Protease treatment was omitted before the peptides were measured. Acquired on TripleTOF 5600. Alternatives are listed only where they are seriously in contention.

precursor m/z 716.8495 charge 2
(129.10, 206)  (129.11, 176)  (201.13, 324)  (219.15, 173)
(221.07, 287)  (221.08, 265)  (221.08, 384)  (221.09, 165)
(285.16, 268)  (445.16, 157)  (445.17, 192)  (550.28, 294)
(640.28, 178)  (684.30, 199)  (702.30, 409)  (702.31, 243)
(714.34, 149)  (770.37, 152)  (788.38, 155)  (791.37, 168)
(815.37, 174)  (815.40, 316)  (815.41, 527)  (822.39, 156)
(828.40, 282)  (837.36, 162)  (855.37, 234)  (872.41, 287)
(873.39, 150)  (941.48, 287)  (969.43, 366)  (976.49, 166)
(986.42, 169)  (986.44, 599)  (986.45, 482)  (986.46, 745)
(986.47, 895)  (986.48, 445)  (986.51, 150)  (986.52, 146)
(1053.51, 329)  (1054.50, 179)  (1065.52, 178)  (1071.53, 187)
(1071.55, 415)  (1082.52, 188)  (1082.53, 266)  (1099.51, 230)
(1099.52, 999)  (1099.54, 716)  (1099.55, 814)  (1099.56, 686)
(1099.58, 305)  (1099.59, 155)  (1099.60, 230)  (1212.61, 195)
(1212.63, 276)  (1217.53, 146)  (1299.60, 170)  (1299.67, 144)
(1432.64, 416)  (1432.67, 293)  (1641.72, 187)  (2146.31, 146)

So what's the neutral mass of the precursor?
A neutral mass of 1431.684 Da follows from (m/z − 1.00728) × 2.

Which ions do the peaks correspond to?
y2 221.08
internal-IGN 285.16
b5 445.16
b11 2+ 550.28
b7-H2O 684.30
b7 702.31
b8 815.40
b9-NH3 855.37
b9 872.41
b10-NH3 969.43
b10 986.45
a11 1071.55
b11-NH3 1082.52
b11 1099.54
b12 1212.63
b13 1299.67

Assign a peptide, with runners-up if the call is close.
SANGDKEIGNIISD
Certainty: secure
Runners-up: n/a

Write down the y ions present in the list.
y2.

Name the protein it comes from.
60 kDa heat shock protein, mitochondrial (HSPD1, P10809), residues 175 to 188.

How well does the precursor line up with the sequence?
theoretical_mz=716.8494; error=+0.2 ppm.

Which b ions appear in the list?
b5, b7, b8, b9, b10, b11, b12 and b13.